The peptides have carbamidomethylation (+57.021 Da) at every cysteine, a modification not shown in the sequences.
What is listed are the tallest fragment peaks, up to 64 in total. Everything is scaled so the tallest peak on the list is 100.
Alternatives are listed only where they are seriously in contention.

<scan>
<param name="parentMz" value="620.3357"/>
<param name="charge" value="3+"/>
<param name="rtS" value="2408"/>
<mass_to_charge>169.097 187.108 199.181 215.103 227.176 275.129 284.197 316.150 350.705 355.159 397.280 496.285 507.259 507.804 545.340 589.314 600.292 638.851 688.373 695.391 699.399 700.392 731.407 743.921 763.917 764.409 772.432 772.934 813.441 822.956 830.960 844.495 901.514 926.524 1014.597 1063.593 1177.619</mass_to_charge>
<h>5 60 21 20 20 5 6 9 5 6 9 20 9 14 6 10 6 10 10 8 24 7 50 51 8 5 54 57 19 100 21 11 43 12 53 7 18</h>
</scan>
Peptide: DVTGPLVNHLNPLQWR
Estimated confidence: almost certain, 99%
Modified residues: none; Calculated monoisotopic mass: 1857.9850 Da; Matched intensity: 59%; Bonds covered: 10 of 15; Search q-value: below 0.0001; Organism: Ferrimicrobium acidiphilum; Precursor neutral mass: 1857.985 Da; Termini: one end was not made by the enzyme; Residues the ladder does not order: D1-V2, P12-R16
Fragment ions:
  187.108 a2
  215.103 b2
  316.150 b3
  355.159 b4-18
  589.314 y9^2
  638.851 y10^2
  695.391 y11^2
  699.399 y5
  743.921 y12^2
  763.917 y13-17^2
  772.432 y13^2
  772.934 y13^2+i
  813.441 y6
  822.956 y14^2
  926.524 y7
  1063.593 y8
  1177.619 y9

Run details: Source species: Ferrimicrobium acidiphilum DSM 19497. Sample conditions: strain: DSM 19497; material: cells. The enzyme used for digestion was trypsin. Fragmentation was carried out by HCD, with Orbitrap Fusion as the instrument.